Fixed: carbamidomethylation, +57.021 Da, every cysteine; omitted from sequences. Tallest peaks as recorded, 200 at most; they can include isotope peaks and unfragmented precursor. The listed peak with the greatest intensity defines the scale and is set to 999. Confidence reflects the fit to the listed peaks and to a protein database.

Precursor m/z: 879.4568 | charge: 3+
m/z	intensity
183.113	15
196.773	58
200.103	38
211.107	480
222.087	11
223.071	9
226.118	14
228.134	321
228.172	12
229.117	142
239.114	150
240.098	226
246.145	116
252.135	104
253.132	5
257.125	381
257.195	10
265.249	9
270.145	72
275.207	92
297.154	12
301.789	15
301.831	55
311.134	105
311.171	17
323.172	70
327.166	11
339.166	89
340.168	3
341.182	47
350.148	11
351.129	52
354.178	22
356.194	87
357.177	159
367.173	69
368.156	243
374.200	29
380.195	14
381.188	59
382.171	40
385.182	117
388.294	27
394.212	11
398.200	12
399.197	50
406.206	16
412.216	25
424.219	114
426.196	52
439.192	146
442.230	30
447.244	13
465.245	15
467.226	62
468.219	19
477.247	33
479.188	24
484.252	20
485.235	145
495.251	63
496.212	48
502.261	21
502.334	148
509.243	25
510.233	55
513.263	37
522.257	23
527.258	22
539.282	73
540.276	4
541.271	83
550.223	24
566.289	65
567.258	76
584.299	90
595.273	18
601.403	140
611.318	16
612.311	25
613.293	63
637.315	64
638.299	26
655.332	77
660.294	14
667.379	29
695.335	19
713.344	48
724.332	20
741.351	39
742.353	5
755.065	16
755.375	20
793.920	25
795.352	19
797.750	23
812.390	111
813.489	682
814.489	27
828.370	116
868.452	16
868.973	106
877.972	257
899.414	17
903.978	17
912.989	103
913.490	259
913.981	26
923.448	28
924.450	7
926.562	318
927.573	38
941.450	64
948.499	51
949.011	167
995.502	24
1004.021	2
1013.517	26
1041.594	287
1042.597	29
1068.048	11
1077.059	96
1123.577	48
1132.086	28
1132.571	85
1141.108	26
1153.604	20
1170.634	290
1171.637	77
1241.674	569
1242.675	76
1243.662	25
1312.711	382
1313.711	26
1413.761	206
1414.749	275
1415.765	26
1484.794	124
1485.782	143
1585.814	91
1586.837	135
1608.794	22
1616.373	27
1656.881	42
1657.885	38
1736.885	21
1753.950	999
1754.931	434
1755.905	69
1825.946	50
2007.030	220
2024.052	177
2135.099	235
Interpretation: [Acetyl]-SVQQQQAAPATATAAEDLPDVNIKK - near certain
Mods: acetylation on the N-terminus
Elemental formula: C112H186N32O41
Calculated monoisotopic mass: 2635.3453 Da
Mass error: +1.2 ppm
Protein match: Anthranilate phosphoribosyltransferase (SMACR_07336, A0A8S8ZID3)
Organism: Sordaria macrospora
Observed mass: 2635.349 Da
Ion assignments: 200.103 = internal-QA, 211.107 = b_2-H2O, 228.134 = internal-VQ, 229.117 = b_2, 252.135 = internal-PAT-H2O, 257.125 = internal-QQ, 257.195 = y_2-H2O, 270.145 = internal-PAT, 275.207 = y_2, 311.171 = internal-AAPA, 339.166 = b_3-H2O, 340.168 = b_3-H2O isotope, 341.182 = internal-APAT, 356.194 = internal-VQQ, 357.177 = b_3, 385.182 = internal-QQQ, 388.294 = y_3, 399.197 = internal-QQAA, 426.196 = internal-PDVN, 442.230 = internal-DVNI, 467.226 = b_4-H2O, 484.252 = internal-VQQQ, 485.235 = b_4, 502.334 = y_4, 513.263 = internal-PATATA, 539.282 = internal-PDVNI, 601.403 = y_5, 613.293 = b_5, 667.379 = internal-PDVNIK, 724.332 = b_6-NH3, 741.351 = b_6, 742.353 = b_6 isotope, 812.390 = b_7, 813.489 = y_7, 814.489 = y_7 isotope, 903.978 = y_18-H2O++, 912.989 = y_18++, 926.562 = y_8, 927.573 = y_8 isotope, 948.499 = y_19++, 1004.021 = y_20-NH3++, 1041.594 = y_9, 1042.597 = y_9 isotope, 1068.048 = y_21-NH3++, 1132.086 = y_22-NH3++, 1153.604 = y_10-NH3, 1170.634 = y_10, 1171.637 = y_10 isotope, 1241.674 = y_11, 1242.675 = y_11 isotope, 1312.711 = y_12, 1313.711 = y_12 isotope, 1413.761 = y_13, 1484.794 = y_14, 1656.881 = y_16, 1657.885 = y_16 isotope, 2007.030 = y_20-NH3, 2024.052 = y_20, 2135.099 = y_21-NH3

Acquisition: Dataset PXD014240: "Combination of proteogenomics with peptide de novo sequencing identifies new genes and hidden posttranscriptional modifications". Taxonomy: Sordaria macrospora. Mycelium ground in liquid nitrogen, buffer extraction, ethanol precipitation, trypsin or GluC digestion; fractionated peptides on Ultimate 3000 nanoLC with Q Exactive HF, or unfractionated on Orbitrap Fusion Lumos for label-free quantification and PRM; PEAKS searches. Conditions of this sample: strain: R19027 (wild type); genotype: wild type; genome: PRJNA391581; material: mycelium; time: 7 days; medium: BMM liquid medium; method: trypsin digestion, pH 8. Digested with trypsin.